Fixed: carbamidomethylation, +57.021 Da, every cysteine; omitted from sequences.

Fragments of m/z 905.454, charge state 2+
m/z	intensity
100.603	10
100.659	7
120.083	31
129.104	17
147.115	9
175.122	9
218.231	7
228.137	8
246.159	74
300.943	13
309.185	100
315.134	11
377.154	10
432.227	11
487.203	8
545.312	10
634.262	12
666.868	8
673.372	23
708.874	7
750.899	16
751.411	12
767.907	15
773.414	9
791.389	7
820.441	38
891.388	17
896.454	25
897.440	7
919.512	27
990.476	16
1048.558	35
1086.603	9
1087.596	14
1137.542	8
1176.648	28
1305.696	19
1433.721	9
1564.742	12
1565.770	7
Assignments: y1 175.122, y2 246.159, y4 432.227, y5 545.312, y7 673.372, y8 820.441, y9 919.512, y10 1048.558, y11 1176.648, y12 1305.696, y14++ 767.907, b4 377.154, b6 634.262, b9 990.476, b10 1137.542, b15 1564.742, y13-NH3++ 708.874, b5-H2O 487.203, precursor-H2O++ 896.454, immonium F 120.083
Assignment: GSMTQEKEVFGAIADAR
ID confidence: 99%
PTMs: none | Calculated monoisotopic mass: 1808.8727 Da | Matched intensity: 58% | Cleavages seen: 12 of 16 | Precursor neutral mass: 1808.893 Da

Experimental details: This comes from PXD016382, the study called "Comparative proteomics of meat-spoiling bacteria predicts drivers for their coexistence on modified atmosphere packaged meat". Experimental condition: material: bacterial cells; medium: meat simulation medium; time: exponential growth phase. Proteolytic enzyme: trypsin. Peptides were fragmented with HCD and the spectra were recorded on Q Exactive HF-X.